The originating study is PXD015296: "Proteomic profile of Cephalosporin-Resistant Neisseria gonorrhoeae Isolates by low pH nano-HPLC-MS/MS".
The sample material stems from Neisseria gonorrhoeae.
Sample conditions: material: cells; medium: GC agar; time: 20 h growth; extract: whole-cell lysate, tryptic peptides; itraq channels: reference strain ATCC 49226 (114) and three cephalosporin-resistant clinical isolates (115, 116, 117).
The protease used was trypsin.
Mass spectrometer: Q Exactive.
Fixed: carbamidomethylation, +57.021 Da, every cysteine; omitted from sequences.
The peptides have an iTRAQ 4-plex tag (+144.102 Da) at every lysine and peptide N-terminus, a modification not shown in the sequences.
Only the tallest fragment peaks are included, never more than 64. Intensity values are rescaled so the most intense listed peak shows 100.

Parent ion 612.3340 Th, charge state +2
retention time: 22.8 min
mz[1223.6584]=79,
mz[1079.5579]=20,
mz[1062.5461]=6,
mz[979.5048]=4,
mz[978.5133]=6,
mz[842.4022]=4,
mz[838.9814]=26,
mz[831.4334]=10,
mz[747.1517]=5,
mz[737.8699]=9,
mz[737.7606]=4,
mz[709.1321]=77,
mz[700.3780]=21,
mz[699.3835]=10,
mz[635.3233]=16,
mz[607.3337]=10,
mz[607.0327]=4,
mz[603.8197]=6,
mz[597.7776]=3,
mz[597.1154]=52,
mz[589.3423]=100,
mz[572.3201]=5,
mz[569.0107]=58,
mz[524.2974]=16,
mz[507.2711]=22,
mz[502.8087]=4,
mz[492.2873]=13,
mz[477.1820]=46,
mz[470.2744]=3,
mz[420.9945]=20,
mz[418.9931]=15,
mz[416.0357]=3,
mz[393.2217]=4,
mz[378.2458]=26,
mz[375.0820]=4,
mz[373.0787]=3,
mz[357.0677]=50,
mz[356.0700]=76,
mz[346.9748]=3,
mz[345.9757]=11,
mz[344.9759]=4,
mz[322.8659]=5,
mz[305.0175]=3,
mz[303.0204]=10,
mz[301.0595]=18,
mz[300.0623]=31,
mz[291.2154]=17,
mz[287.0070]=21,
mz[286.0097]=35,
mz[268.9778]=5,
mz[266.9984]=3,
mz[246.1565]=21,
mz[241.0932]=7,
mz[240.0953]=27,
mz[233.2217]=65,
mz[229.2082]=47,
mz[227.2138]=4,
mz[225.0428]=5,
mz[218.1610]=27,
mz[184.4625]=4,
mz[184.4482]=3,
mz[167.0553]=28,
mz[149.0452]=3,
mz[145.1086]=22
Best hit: TFNQPNSK
Chance of being right: 99%
Modifications: only the fixed ones | Formula: C48[13C]6H86N14[15N]2O16 | Calculated mass: 1222.6550 Da | Share of listed intensity explained: 33% | Backbone bonds with an ion: 7 of 7 | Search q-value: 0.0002 | Source protein: PilC2 (Q51019) | Organism: Neisseria gonorrhoeae | Precursor neutral mass: 1222.653 Da
Fragment matches:
mz[1223.6584]=79 <prec>,
mz[1079.5579]=20 <?>,
mz[1062.5461]=6 <?>,
mz[979.5048]=4 <?>,
mz[978.5133]=6 <y7>,
mz[842.4022]=4 <?>,
mz[838.9814]=26 <?>,
mz[831.4334]=10 <y6>,
mz[747.1517]=5 <?>,
mz[737.8699]=9 <?>,
mz[737.7606]=4 <?>,
mz[709.1321]=77 <?>,
mz[700.3780]=21 <y5-NH3>,
mz[699.3835]=10 <y5-H2O>,
mz[635.3233]=16 <b4>,
mz[607.3337]=10 <a4>,
mz[607.0327]=4 <?>,
mz[603.8197]=6 <prec-NH3 2+>,
mz[597.7776]=3 <?>,
mz[597.1154]=52 <?>,
mz[589.3423]=100 <y4>,
mz[572.3201]=5 <y4-NH3>,
mz[569.0107]=58 <?>,
mz[524.2974]=16 <?>,
mz[507.2711]=22 <b3>,
mz[502.8087]=4 <?>,
mz[492.2873]=13 <y3>,
mz[477.1820]=46 <?>,
mz[470.2744]=3 <?>,
mz[420.9945]=20 <?>,
mz[418.9931]=15 <?>,
mz[416.0357]=3 <?>,
mz[393.2217]=4 <b2>,
mz[378.2458]=26 <y2>,
mz[375.0820]=4 <?>,
mz[373.0787]=3 <?>,
mz[357.0677]=50 <?>,
mz[356.0700]=76 <?>,
mz[346.9748]=3 <?>,
mz[345.9757]=11 <?>,
mz[344.9759]=4 <?>,
mz[322.8659]=5 <?>,
mz[305.0175]=3 <?>,
mz[303.0204]=10 <?>,
mz[301.0595]=18 <?>,
mz[300.0623]=31 <?>,
mz[291.2154]=17 <y1>,
mz[287.0070]=21 <?>,
mz[286.0097]=35 <?>,
mz[268.9778]=5 <?>,
mz[266.9984]=3 <?>,
mz[246.1565]=21 <b1>,
mz[241.0932]=7 <?>,
mz[240.0953]=27 <?>,
mz[233.2217]=65 <?>,
mz[229.2082]=47 <?>,
mz[227.2138]=4 <?>,
mz[225.0428]=5 <?>,
mz[218.1610]=27 <a1>,
mz[184.4625]=4 <?>,
mz[184.4482]=3 <?>,
mz[167.0553]=28 <?>,
mz[149.0452]=3 <?>,
mz[145.1086]=22 <cleaved tag>